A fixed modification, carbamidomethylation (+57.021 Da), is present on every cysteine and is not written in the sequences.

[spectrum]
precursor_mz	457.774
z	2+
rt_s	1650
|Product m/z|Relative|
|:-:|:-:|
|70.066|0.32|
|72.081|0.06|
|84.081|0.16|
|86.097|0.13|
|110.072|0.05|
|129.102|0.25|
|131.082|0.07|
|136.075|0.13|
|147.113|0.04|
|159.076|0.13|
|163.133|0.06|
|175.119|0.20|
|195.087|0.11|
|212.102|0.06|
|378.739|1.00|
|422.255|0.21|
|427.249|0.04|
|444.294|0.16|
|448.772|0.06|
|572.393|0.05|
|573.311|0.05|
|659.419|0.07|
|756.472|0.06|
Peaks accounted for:
- 175.119: y1 +R
- 444.294: y4 +GVL
- 659.419: y6 +SK
- 756.472: y7 +P
- 378.739: y7^2
- 422.255: y8^2 +S
- 159.076: b2 +AS
- 131.082: a2
- 448.772: p-H2O^2
- 70.066: imm(P)
- 72.081: imm(V)
- 84.081: imm(K-NH3)
- 86.097: imm(L/I)
Proposed peptide: ASPSKGVLR (prob. 0.99)
Modifications: none
Elemental formula: C39H71N13O12
Matched intensity: 76%
Backbone bonds with an ion: 5 of 8
Taxon: Pseudomonas aeruginosa
Measured neutral mass: 913.533 Da

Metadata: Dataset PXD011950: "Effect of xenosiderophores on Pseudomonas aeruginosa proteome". Sample from Pseudomonas aeruginosa PAO1. Conditions of this sample: strain: PAO1; material: cell lysate; medium: iron-starvation medium. The digesting enzyme was trypsin. MS instrument: Q Exactive.